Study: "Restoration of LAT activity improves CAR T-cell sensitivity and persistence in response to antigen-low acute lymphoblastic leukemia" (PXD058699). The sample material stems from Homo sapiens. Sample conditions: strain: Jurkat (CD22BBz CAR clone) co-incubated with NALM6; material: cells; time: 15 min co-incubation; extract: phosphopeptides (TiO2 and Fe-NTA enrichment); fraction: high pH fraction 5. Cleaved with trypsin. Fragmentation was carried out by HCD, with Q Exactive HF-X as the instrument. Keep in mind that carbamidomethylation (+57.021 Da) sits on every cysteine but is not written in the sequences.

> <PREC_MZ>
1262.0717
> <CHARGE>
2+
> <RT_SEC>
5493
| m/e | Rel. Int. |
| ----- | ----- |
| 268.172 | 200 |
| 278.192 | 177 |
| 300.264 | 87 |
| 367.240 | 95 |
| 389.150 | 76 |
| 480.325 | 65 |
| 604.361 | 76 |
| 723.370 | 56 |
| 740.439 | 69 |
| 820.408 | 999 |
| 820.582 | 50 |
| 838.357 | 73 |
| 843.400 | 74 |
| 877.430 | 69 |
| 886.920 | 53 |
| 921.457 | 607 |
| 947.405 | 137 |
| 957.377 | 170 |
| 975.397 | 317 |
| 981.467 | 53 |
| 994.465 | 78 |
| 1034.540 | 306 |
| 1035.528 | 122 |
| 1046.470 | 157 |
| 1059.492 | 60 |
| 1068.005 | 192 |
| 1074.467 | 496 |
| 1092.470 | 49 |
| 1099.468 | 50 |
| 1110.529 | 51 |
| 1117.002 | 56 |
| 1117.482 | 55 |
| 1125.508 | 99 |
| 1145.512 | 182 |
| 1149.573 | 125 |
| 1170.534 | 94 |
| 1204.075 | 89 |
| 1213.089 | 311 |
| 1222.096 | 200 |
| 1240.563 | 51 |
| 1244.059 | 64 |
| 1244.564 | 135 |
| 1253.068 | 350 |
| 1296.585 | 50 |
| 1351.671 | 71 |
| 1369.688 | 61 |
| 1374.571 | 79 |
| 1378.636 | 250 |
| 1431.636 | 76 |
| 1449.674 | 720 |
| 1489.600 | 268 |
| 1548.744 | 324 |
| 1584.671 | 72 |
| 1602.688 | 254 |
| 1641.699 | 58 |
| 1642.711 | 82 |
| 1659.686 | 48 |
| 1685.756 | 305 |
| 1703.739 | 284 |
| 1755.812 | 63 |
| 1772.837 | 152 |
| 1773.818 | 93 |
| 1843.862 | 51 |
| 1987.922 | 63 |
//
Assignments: 268.17 (y2), 367.24 (y3), 480.33 (y4), 820.41 (y6), 921.46 (y7), 1034.54 (y8), 1149.57 (y9), 1378.64 (y11), 1449.67 (y12), 1548.74 (y13), 843.40 (y14^2), 1772.84 (y15), 886.92 (y15^2), 1843.86 (y16), 1987.92 (y18), 994.47 (y18^2), 1068.01 (y19^2), 1125.51 (y20^2), 389.15 (b3), 975.40 (b9), 1074.47 (b10), 1145.51 (b11), 1374.57 (b13), 1489.60 (b14), 1602.69 (b15), 1703.74 (b16), 1755.81 (y15-NH3), 1059.49 (y19-NH3^2), 1117.00 (y20-NH3^2), 1584.67 (b15-H2O), 947.41 (a9), 1046.47 (a10), 1213.09 (prec-H3PO4^2), 1253.07 (prec-H2O^2)
Peptide call: LCDFGSASHVADNDITPY(ph)LVSR(+6) [0.98]
PTMs: phosphorylation on Y18 and a heavy SILAC label on R22; Precursor mass error: +1.7 ppm; Matched intensity: 74%; Cleavages seen: 16 of 21; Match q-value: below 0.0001; Source protein: Serine/threonine-protein kinase PRP4 homolog (PRP4K, Q13523); Species: Homo sapiens; Order not shown by the fragments: L1-C2, G5-S6, D12-N13, P17-Y18, S21-R22